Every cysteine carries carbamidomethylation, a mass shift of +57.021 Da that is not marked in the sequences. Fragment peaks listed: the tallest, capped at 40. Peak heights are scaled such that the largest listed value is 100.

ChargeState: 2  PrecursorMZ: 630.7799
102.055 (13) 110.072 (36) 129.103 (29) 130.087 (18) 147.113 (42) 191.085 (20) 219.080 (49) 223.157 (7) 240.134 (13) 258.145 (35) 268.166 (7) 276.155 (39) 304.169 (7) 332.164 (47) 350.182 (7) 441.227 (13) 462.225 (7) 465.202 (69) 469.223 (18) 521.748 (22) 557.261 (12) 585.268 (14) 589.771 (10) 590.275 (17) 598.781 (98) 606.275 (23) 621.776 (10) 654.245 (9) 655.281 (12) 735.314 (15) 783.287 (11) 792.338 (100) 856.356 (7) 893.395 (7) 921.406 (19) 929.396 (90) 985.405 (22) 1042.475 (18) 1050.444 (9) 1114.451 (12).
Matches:
- M(+15.99)ALHGEGSGEEK (firm, 99%)
PTMs: oxidation on M1; Elemental formula: C50H81N15O21S; Calculated monoisotopic mass: 1259.5452 Da; Precursor error: +0.0 ppm; Backbone bonds with an ion: 10 of 11; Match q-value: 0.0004; Observed mass: 1259.545 Da; Cleavage: one end was not made by the enzyme; Stretches of unproven order: G7-S8
What each peak is:
ion	m/z
y8+	792.34
prec-CH4SO++	598.78
y9+	929.40
y9++	465.20
b2+	219.08
b3+	332.16
y1+	147.11
y2+	276.16
imm. H	110.07
y2-H2O+	258.15
y1-H2O+	129.10
y6+	606.28
y10++	521.75
b10+	985.41
a2+	191.09
b10-CH4SO+	921.41
b4+	469.22
y1-NH3+	130.09
y10+	1042.48
y7+	735.31
imm. E	102.06
a4+	441.23
b11+	1114.45
y11++	557.26
b6+	655.28
prec-H2O++	621.78
b11-CH4SO+	1050.44
b9+	856.36
y4+	462.23
b3-CH4SO+	268.17
a3+	304.17

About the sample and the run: The peptides come from proteins digested with trypsin. Fragmented by HCD.